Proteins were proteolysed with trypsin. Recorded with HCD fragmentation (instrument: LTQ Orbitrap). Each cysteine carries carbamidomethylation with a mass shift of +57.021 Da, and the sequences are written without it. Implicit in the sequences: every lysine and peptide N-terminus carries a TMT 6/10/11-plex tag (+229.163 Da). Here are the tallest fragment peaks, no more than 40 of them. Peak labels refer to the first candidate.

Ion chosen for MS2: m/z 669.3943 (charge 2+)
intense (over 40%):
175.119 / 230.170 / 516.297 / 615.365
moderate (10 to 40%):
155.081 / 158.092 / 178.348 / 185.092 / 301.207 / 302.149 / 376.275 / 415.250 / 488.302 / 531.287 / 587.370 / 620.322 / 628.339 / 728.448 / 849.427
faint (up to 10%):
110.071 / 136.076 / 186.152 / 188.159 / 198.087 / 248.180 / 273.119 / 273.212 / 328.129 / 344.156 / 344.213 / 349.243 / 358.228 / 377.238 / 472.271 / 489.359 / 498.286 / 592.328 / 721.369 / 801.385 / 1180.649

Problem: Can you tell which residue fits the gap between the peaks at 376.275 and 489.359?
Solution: The gap is 113.084, which matches leucine or isoleucine (L/I), residue mass 113.084.

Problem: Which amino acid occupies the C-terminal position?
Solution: That is lysine (K).

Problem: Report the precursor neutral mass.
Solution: By the relation M = (m/z − 1.00728) × 2, M is 1336.774 Da.

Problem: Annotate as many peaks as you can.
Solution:
230.170 whole tag
349.243 a1
376.275 y1
377.238 b1
415.250 y5-H2O++
472.271 y6-H2O++
489.359 y2
592.328 a3
620.322 b3
721.369 b4
849.427 b5

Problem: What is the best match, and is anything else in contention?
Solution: FNETQIK 0.98

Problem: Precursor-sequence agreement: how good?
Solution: m/z (calc) = 669.3951; error = -1.2 ppm.

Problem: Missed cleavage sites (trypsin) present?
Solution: No.